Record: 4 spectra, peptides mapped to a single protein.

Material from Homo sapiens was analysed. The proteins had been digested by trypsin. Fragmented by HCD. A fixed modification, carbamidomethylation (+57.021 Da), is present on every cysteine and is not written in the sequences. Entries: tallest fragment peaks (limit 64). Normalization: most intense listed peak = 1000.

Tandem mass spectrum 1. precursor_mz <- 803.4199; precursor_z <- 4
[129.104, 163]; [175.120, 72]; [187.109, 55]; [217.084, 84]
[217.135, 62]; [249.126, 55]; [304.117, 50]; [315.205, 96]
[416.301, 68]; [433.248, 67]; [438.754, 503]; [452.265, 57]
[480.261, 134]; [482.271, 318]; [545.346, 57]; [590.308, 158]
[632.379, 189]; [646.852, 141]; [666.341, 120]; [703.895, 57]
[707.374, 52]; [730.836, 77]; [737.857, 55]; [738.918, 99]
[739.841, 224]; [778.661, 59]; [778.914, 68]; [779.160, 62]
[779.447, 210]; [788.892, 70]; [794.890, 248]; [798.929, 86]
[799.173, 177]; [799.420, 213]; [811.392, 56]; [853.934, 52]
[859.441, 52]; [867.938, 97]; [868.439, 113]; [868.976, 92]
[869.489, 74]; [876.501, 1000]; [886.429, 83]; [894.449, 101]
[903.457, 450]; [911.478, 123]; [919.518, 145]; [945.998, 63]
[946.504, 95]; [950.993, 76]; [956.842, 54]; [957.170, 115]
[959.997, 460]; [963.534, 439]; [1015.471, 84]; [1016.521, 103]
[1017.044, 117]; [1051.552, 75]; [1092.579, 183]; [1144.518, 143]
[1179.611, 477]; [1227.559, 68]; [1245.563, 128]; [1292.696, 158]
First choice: VSGVHWGYEETKTFLAILSESPFSEKLR
Probability: 0.99
Identified fragments:
[129.104, 163] [?]; [175.120, 72] [y1]; [187.109, 55] [b2]; [217.084, 84] [int. SE]
[217.135, 62] [?]; [249.126, 55] [int. TF]; [304.117, 50] [int. SES]; [315.205, 96] [?]
[416.301, 68] [y3]; [433.248, 67] [int. TFLA]; [438.754, 503] [y7²⁺]; [452.265, 57] [a5]
[480.261, 134] [b5]; [482.271, 318] [y8²⁺]; [545.346, 57] [y4]; [590.308, 158] [y10²⁺]
[632.379, 189] [y5]; [646.852, 141] [y11²⁺]; [666.341, 120] [b6]; [703.895, 57] [?]
[707.374, 52] [?]; [730.836, 77] [?]; [737.857, 55] [b13²⁺]; [738.918, 99] [y13²⁺]
[739.841, 224] [?]; [778.661, 59] [y27⁴⁺]; [778.914, 68] [y27⁴⁺ isotope]; [779.160, 62] [y27⁴⁺ 2nd isotope]
[779.447, 210] [y6]; [788.892, 70] [?]; [794.890, 248] [?]; [798.929, 86] [p-H2O⁴⁺]
[799.173, 177] [p-NH3⁴⁺]; [799.420, 213] [p-NH3⁴⁺ isotope]; [811.392, 56] [b14²⁺]; [853.934, 52] [?]
[859.441, 52] [?]; [867.938, 97] [b15²⁺]; [868.439, 113] [b15²⁺ isotope]; [868.976, 92] [?]
[869.489, 74] [?]; [876.501, 1000] [y7]; [886.429, 83] [b8]; [894.449, 101] [b16-H2O²⁺]
[903.457, 450] [b16²⁺]; [911.478, 123] [?]; [919.518, 145] [y16²⁺]; [945.998, 63] [?]
[946.504, 95] [y8-NH3]; [950.993, 76] [b17-H2O²⁺]; [956.842, 54] [?]; [957.170, 115] [?]
[959.997, 460] [b17²⁺]; [963.534, 439] [y8]; [1015.471, 84] [b9]; [1016.521, 103] [?]
[1017.044, 117] [?]; [1051.552, 75] [b19-NH3²⁺]; [1092.579, 183] [y9]; [1144.518, 143] [b10]
[1179.611, 477] [y10]; [1227.559, 68] [b11-H2O]; [1245.563, 128] [b11]; [1292.696, 158] [y11]

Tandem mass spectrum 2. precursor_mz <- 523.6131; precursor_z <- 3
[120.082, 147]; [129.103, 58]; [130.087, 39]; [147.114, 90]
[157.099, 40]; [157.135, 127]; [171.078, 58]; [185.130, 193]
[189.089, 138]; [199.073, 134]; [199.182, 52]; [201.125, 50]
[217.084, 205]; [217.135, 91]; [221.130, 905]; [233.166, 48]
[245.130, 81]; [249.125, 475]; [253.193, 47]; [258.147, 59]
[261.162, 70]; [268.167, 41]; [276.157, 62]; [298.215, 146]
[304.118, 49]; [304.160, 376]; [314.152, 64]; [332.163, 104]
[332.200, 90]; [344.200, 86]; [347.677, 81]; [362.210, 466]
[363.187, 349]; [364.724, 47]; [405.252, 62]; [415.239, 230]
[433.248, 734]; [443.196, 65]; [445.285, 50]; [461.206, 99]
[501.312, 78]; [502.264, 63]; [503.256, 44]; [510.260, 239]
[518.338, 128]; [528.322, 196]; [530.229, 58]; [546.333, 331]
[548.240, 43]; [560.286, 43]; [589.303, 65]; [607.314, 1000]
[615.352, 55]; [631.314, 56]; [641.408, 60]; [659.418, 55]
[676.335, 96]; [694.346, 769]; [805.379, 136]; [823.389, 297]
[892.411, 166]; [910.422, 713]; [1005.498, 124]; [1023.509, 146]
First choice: TFLAILSESPFSEK
Probability: 0.99
Identified fragments:
[120.082, 147] [Imm-F]; [129.103, 58] [y1-H2O]; [130.087, 39] [y1-NH3]; [147.114, 90] [y1]
[157.099, 40] [?]; [157.135, 127] [int. LA-CO]; [171.078, 58] [?]; [185.130, 193] [int. LA]
[189.089, 138] [int. SE-CO]; [199.073, 134] [int. SE-H2O]; [199.182, 52] [?]; [201.125, 50] [int. LS]
[217.084, 205] [int. SE]; [217.135, 91] [int. PF-CO]; [221.130, 905] [a2]; [233.166, 48] [int. FL-CO]
[245.130, 81] [int. PF]; [249.125, 475] [b2]; [253.193, 47] [?]; [258.147, 59] [y2-H2O]
[261.162, 70] [int. FL]; [268.167, 41] [?]; [276.157, 62] [y2]; [298.215, 146] [int. LAI]
[304.118, 49] [int. SES]; [304.160, 376] [y5²⁺]; [314.152, 64] [int. SPF-H2O]; [332.163, 104] [int. SPF]
[332.200, 90] [int. FLA]; [344.200, 86] [b3-H2O]; [347.677, 81] [y6²⁺]; [362.210, 466] [b3]
[363.187, 349] [y3]; [364.724, 47] [?]; [405.252, 62] [a4]; [415.239, 230] [b4-H2O]
[433.248, 734] [b4]; [443.196, 65] [?]; [445.285, 50] [int. FLAI]; [461.206, 99] [int. ESPF]
[501.312, 78] [?]; [502.264, 63] [?]; [503.256, 44] [y9-H2O²⁺]; [510.260, 239] [y4]
[518.338, 128] [a5]; [528.322, 196] [b5-H2O]; [530.229, 58] [?]; [546.333, 331] [b5]
[548.240, 43] [?]; [560.286, 43] [y10-NH3²⁺]; [589.303, 65] [y5-H2O]; [607.314, 1000] [y5]
[615.352, 55] [?]; [631.314, 56] [?]; [641.408, 60] [b6-H2O]; [659.418, 55] [b6]
[676.335, 96] [y6-H2O]; [694.346, 769] [y6]; [805.379, 136] [y7-H2O]; [823.389, 297] [y7]
[892.411, 166] [y8-H2O]; [910.422, 713] [y8]; [1005.498, 124] [y9-H2O]; [1023.509, 146] [y9]

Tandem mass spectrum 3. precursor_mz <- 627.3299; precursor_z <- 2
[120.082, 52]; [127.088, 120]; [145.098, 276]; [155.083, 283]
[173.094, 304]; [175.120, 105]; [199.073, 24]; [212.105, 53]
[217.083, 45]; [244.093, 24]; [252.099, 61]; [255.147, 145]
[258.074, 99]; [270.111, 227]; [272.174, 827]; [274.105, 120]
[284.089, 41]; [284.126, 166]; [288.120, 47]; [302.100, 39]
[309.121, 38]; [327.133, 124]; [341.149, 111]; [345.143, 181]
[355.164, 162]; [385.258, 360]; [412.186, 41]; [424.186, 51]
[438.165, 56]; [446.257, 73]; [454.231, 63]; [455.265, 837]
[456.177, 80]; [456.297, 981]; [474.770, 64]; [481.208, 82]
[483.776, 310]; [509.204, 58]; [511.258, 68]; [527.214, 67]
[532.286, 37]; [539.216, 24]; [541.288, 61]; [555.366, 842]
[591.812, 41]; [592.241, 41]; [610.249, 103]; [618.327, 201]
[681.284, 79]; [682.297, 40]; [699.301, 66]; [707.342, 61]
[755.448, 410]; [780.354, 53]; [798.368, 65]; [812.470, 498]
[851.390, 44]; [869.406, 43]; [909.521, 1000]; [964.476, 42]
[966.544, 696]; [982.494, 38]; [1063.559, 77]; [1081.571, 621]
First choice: ATDGPGEAVALPR
Probability: 0.99
Identified fragments:
[120.082, 52] [?]; [127.088, 120] [?]; [145.098, 276] [a2]; [155.083, 283] [b2-H2O]
[173.094, 304] [b2]; [175.120, 105] [y1]; [199.073, 24] [int. TD-H2O]; [212.105, 53] [int. GPG]
[217.083, 45] [int. TD]; [244.093, 24] [?]; [252.099, 61] [?]; [255.147, 145] [y2-NH3]
[258.074, 99] [?]; [270.111, 227] [b3-H2O]; [272.174, 827] [y2]; [274.105, 120] [int. TDG]
[284.089, 41] [?]; [284.126, 166] [int. PGE]; [288.120, 47] [b3]; [302.100, 39] [?]
[309.121, 38] [?]; [327.133, 124] [b4-H2O]; [341.149, 111] [int. GPGE]; [345.143, 181] [b4]
[355.164, 162] [int. PGEA]; [385.258, 360] [y3]; [412.186, 41] [?]; [424.186, 51] [b5-H2O]
[438.165, 56] [?]; [446.257, 73] [y9-H2O²⁺]; [454.231, 63] [int. PGEAV]; [455.265, 837] [y9²⁺]
[456.177, 80] [?]; [456.297, 981] [y4]; [474.770, 64] [y10-H2O²⁺]; [481.208, 82] [b6-H2O]
[483.776, 310] [y10²⁺]; [509.204, 58] [?]; [511.258, 68] [?]; [527.214, 67] [?]
[532.286, 37] [y11-H2O²⁺]; [539.216, 24] [?]; [541.288, 61] [y11²⁺]; [555.366, 842] [y5]
[591.812, 41] [y12²⁺]; [592.241, 41] [?]; [610.249, 103] [b7-H2O]; [618.327, 201] [p-H2O²⁺]
[681.284, 79] [b8-H2O]; [682.297, 40] [?]; [699.301, 66] [b8]; [707.342, 61] [?]
[755.448, 410] [y7]; [780.354, 53] [b9-H2O]; [798.368, 65] [b9]; [812.470, 498] [y8]
[851.390, 44] [b10-H2O]; [869.406, 43] [b10]; [909.521, 1000] [y9]; [964.476, 42] [b11-H2O]
[966.544, 696] [y10]; [982.494, 38] [b11]; [1063.559, 77] [y11-H2O]; [1081.571, 621] [y11]

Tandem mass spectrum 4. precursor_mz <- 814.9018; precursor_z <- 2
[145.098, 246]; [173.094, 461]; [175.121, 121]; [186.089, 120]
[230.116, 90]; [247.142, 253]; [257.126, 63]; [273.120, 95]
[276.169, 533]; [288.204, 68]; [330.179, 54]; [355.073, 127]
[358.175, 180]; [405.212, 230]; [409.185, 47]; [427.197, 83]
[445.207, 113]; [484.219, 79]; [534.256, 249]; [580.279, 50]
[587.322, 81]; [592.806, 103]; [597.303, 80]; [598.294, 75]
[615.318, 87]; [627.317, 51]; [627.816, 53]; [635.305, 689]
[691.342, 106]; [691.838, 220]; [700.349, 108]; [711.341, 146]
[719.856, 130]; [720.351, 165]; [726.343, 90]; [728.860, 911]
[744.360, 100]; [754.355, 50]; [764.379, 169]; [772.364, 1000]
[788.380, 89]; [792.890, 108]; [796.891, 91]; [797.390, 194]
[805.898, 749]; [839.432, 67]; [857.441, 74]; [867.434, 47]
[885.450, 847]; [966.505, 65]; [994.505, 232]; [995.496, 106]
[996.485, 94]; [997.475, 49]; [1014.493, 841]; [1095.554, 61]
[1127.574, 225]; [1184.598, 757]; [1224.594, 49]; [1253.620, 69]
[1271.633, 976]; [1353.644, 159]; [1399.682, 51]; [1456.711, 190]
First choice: TAGQSGLELHTEETR
Probability: 0.99
Identified fragments:
[145.098, 246] [a2]; [173.094, 461] [b2]; [175.121, 121] [y1]; [186.089, 120] [int. GQ]
[230.116, 90] [b3]; [247.142, 253] [?]; [257.126, 63] [int. AGQ]; [273.120, 95] [int. GQS]
[276.169, 533] [y2]; [288.204, 68] [?]; [330.179, 54] [a4]; [355.073, 127] [?]
[358.175, 180] [b4]; [405.212, 230] [y3]; [409.185, 47] [?]; [427.197, 83] [b5-H2O]
[445.207, 113] [b5]; [484.219, 79] [b6-H2O]; [534.256, 249] [y4]; [580.279, 50] [?]
[587.322, 81] [a7]; [592.806, 103] [y10²⁺]; [597.303, 80] [b7-H2O]; [598.294, 75] [b7-NH3]
[615.318, 87] [b7]; [627.317, 51] [y11-H2O²⁺]; [627.816, 53] [y11-H2O²⁺ isotope]; [635.305, 689] [y5]
[691.342, 106] [y12-H2O²⁺]; [691.838, 220] [y12-NH3²⁺]; [700.349, 108] [y12²⁺]; [711.341, 146] [?]
[719.856, 130] [y13-H2O²⁺]; [720.351, 165] [y13-NH3²⁺]; [726.343, 90] [b8-H2O]; [728.860, 911] [y13²⁺]
[744.360, 100] [b8]; [754.355, 50] [y6-H2O]; [764.379, 169] [y14²⁺]; [772.364, 1000] [y6]
[788.380, 89] [?]; [792.890, 108] [?]; [796.891, 91] [?]; [797.390, 194] [?]
[805.898, 749] [p-H2O²⁺]; [839.432, 67] [b9-H2O]; [857.441, 74] [b9]; [867.434, 47] [y7-H2O]
[885.450, 847] [y7]; [966.505, 65] [a10]; [994.505, 232] [b10]; [995.496, 106] [?]
[996.485, 94] [y8-H2O]; [997.475, 49] [y8-NH3]; [1014.493, 841] [y8]; [1095.554, 61] [b11]
[1127.574, 225] [y9]; [1184.598, 757] [y10]; [1224.594, 49] [b12]; [1253.620, 69] [y11-H2O]
[1271.633, 976] [y11]; [1353.644, 159] [b13]; [1399.682, 51] [y12]; [1456.711, 190] [y13]

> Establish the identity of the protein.
Zinc finger and SCAN domain-containing protein 20 (ZSCAN20, P17040).

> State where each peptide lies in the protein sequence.
TAGQSGLELHTEETR (135-149), VSGVHWGYEETKTFLAILSESPFSEKLR (321-348), TFLAILSESPFSEK (333-346), ATDGPGEAVALPR (417-429).

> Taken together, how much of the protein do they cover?
The coverage comes to 56 of 1043 residues, or 5%.